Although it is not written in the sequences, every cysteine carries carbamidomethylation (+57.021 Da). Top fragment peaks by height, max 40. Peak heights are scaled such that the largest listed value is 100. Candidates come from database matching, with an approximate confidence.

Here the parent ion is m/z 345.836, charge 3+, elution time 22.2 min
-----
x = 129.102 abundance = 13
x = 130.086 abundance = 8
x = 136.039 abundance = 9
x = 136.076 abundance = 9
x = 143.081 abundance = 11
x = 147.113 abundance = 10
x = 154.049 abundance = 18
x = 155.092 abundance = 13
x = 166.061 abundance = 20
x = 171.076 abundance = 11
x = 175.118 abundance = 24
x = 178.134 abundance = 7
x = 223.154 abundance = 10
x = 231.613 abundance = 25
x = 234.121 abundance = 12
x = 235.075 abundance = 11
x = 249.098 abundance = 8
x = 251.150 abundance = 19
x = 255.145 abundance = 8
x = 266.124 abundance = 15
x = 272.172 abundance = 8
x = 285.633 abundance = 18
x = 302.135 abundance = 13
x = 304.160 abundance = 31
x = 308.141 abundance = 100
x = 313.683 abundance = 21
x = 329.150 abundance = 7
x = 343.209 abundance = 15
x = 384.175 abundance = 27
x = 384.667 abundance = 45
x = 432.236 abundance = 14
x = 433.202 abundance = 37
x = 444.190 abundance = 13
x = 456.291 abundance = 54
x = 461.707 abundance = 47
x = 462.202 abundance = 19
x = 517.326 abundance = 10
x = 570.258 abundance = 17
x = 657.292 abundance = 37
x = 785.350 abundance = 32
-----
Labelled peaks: 175.118: y1 +R, 304.160: y2 +E, 433.202: y3 +E, 570.258: y4 +H, 285.633: y4^2+, 657.292: y5 +S, 329.150: y5^2+, 785.350: y6 +Q, 461.707: y7^2+ +H, 308.141: y7^3+, 251.150: b2 +LH, 384.175: y6-H2O^2+, 384.667: y6-NH3^2+, 223.154: a2, 266.124: HQ internal
Candidate: LHQSHEER
Confidence: 0.99
Not ruled out: nothing close
Elemental formula: C42H66N16O15
Calculated monoisotopic mass: 1034.4894 Da
Species: Homo sapiens
Observed mass: 1034.486 Da

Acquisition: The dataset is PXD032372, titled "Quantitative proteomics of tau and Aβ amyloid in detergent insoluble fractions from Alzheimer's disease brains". Sample species: Homo sapiens. Conditions of this sample: material: frontal cortex; clinical group: Alzheimer's disease. The protease here was trypsin. Instrument and fragmentation method: Orbitrap Eclipse, HCD.